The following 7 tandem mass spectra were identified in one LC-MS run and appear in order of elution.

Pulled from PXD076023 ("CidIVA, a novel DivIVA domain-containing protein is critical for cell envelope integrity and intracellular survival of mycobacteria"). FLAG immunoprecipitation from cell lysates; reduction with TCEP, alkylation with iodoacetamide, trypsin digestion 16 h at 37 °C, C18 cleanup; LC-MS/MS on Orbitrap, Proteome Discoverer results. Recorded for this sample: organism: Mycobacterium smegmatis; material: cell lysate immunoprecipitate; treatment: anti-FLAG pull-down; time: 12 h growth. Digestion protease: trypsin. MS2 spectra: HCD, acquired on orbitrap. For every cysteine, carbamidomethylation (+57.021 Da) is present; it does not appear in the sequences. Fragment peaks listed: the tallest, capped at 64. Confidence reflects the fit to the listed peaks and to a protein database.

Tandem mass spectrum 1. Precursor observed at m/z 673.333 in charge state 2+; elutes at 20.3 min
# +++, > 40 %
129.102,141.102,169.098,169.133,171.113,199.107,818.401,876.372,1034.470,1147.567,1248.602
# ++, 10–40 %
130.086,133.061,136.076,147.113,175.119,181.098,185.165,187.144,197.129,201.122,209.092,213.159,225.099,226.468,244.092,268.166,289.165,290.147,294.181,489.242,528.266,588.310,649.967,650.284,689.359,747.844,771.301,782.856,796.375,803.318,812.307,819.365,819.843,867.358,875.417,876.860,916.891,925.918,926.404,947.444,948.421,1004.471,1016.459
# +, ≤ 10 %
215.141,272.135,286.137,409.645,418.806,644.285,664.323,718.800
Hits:
1) PTLSEETVAENR - 99%
Explained peaks: a2 at 171.113, y1 at 175.119, b2-H2O at 181.098, internal TL-CO at 187.144, internal TL-H2O at 197.129, b2 at 199.107, internal LS at 201.122, internal TL at 215.141, internal EN at 244.092, y2-NH3 at 272.135, y2 at 289.165, b3-H2O at 294.181, y4 at 489.242, b5 at 528.266, y5 at 588.310, prec-H2O++ at 664.323, y6 at 689.359, y7 at 818.401, y8 at 947.444, y9-H2O at 1016.459, y9 at 1034.470, y10 at 1147.567, y11 at 1248.602

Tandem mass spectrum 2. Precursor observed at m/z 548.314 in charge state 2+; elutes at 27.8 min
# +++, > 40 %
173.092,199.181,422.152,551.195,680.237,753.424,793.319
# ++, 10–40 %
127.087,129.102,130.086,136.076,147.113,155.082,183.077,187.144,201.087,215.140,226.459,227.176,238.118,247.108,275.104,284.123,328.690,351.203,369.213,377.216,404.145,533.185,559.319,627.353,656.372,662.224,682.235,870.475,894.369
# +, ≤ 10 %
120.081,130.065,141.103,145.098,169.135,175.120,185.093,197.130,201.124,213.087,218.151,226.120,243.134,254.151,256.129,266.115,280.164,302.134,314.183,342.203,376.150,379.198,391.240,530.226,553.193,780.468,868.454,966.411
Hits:
1) LIDPPPSLSR via the M+1 peak - 99%
Explained peaks: y1 at 175.120, a2 at 199.181, b2 at 227.176, y5++ at 280.164, y6++ at 328.690, b3 at 342.203, y7++ at 377.216, internal PPPS at 379.198, y5 at 559.319, y6 at 656.372, y7 at 753.424, y8 at 868.454

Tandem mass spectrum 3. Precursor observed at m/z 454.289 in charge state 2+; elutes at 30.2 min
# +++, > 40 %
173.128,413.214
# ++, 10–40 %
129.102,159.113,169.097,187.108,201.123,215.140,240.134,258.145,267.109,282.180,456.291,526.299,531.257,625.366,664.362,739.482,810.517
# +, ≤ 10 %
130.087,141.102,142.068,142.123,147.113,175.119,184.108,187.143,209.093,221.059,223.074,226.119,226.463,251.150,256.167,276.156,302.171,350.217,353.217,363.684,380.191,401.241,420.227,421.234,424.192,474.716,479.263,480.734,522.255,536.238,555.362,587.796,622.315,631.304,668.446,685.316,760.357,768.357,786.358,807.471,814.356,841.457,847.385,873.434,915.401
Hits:
1) PAALVPLAR - 90%
Explained peaks: a2 at 141.102, b2 at 169.097, y1 at 175.119, b3 at 240.134, b4 at 353.217, y4 at 456.291, y5 at 555.362, y6 at 668.446, y7 at 739.482, y8 at 810.517

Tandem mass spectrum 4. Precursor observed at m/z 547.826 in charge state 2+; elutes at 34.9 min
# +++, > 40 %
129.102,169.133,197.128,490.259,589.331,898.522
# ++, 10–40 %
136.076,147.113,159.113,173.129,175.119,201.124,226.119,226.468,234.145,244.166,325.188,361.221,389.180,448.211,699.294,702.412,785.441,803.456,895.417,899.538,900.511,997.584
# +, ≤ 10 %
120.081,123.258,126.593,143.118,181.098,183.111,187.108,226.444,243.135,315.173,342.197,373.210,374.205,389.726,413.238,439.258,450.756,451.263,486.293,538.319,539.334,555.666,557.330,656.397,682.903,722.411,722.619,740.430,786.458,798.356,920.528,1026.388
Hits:
1) PVIEVAIEPK - 99%
Explained peaks: y1-H2O at 129.102, y1 at 147.113, a2 at 169.133, b2 at 197.128, y2 at 244.166, y3 at 373.210, internal IEVA at 413.238, b4 at 439.258, y4 at 486.293, b5 at 538.319, y5 at 557.330, y6 at 656.397, y7 at 785.441, y8 at 898.522, y9 at 997.584

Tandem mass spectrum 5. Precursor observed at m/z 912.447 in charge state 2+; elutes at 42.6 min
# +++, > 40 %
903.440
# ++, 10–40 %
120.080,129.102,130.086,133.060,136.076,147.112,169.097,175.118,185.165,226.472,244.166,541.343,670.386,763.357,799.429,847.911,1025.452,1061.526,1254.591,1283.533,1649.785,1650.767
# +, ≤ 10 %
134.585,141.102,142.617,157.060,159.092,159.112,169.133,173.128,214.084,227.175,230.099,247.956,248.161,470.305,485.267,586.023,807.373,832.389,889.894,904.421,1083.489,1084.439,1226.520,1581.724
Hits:
1) ELLAAQDFDEEAPVVR and a sodium ion in place of a proton (+21.982 Da), position not fixed by the fragments - 90%
Explained peaks: F immonium at 120.080, internal AP-CO at 141.102, internal AP at 169.097, y1 at 175.118, internal LL at 227.175, y4 at 470.305, y5 at 541.343, y6 at 670.386, b7 at 763.357, y7 at 799.429, y15++ at 847.911, prec-H2O++ at 903.440, b9 at 1025.452, y9 at 1061.526, b11 at 1283.533

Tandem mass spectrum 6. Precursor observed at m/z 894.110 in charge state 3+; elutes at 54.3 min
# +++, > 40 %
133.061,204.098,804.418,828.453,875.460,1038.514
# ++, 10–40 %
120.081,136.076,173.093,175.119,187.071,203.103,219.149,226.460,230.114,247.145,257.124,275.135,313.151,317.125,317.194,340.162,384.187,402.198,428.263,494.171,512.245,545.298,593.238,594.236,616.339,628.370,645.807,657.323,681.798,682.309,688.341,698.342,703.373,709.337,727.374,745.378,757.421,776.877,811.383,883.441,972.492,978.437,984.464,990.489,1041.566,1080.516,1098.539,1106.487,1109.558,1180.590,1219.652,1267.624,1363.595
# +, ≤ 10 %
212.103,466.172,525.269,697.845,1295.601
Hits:
1) TASAAPDLADALDTVSAAYATSAEVAAR via the M+1 peak - 99%
Explained peaks: Y immonium at 136.076, b2 at 173.093, y1 at 175.119, internal ASA-H2O at 212.103, internal ASA at 230.114, b4-H2O at 313.151, y3 at 317.194, b5-H2O at 384.187, b5 at 402.198, y5 at 545.298, y6 at 616.339, y7 at 703.373, y8 at 804.418, y9 at 875.460, b11 at 984.464, y10 at 1038.514, y11 at 1109.558, y12 at 1180.590, y13 at 1267.624, b14-H2O at 1295.601

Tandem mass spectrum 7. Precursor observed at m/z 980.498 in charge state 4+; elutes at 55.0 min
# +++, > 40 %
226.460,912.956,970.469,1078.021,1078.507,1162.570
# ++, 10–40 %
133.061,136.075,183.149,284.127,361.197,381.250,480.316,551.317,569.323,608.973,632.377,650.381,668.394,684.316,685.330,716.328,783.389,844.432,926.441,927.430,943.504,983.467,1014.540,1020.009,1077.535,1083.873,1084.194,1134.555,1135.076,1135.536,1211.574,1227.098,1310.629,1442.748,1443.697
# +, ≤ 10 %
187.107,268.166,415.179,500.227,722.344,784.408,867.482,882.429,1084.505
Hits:
1) STPIGIVPTAADLDLEGLDVDPADVDEALAVKPEEWR via the M+2 peak - 90%
Explained peaks: internal PIG at 268.166, y2 at 361.197, internal PIGI at 381.250, internal ADLD at 415.179, internal PIGIV at 480.316, b6-H2O at 551.317, b6 at 569.323, y16+++ at 608.973, b7-H2O at 650.381, b7 at 668.394, y5 at 716.328, y6 at 844.432, y16++ at 912.956, y7 at 943.504, y17++ at 970.469, y8 at 1014.540, y18++ at 1020.009, y19++ at 1077.535, y30+++ at 1083.873, y21++ at 1162.570, y22++ at 1227.098, y12 at 1442.748